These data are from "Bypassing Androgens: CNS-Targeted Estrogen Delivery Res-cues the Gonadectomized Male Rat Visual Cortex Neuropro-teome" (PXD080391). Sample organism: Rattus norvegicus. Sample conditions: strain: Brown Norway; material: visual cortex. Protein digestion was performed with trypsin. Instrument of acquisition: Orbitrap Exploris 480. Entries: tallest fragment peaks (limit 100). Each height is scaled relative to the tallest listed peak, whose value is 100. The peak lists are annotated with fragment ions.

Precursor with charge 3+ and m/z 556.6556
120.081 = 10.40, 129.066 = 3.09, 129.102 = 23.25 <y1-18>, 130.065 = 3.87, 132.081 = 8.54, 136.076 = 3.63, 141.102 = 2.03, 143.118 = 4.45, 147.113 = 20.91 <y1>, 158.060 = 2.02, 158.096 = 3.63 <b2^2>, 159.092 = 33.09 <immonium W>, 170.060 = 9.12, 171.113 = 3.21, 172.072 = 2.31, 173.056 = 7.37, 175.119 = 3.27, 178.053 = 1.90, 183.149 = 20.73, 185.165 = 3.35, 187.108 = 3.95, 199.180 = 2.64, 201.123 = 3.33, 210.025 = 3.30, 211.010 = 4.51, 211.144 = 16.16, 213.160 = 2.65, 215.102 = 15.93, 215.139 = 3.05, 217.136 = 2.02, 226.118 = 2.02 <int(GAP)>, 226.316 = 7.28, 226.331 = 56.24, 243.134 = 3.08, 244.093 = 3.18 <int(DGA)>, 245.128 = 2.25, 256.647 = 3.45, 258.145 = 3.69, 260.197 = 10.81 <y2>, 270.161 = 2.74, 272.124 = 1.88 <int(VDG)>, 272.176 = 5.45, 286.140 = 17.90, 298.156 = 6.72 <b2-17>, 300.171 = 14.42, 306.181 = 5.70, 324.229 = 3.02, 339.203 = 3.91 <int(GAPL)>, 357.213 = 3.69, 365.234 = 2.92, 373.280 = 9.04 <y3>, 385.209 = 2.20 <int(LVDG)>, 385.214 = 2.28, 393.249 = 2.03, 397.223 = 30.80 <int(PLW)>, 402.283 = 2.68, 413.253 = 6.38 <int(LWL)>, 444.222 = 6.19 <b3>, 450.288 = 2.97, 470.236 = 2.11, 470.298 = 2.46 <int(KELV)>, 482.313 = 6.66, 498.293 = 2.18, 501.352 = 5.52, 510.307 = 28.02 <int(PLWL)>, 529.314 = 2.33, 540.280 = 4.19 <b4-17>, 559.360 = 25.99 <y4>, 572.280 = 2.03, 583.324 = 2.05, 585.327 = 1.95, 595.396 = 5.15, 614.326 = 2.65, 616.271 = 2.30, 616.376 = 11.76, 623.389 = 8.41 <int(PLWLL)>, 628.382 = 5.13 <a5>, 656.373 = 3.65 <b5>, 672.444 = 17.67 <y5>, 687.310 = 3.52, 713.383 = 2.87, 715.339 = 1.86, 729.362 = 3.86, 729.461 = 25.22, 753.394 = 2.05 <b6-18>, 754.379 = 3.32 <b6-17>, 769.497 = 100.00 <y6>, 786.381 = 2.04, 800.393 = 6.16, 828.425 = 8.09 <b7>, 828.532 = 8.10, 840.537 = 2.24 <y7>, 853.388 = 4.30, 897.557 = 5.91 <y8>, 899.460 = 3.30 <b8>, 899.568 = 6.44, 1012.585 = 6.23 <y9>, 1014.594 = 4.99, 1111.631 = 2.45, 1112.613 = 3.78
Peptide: WKELVDGAPLWLLK
P(correct): 99%
Modified residues: none
Molecular formula: C82H126N18O19
Theoretical neutral mass: 1666.9447 Da
Bond coverage: 11 of 13
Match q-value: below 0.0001
Protein: F-box protein 2 (Fbxo2, A0A8I6A9Y7)
Species: Rattus norvegicus
Measured neutral mass: 1666.945 Da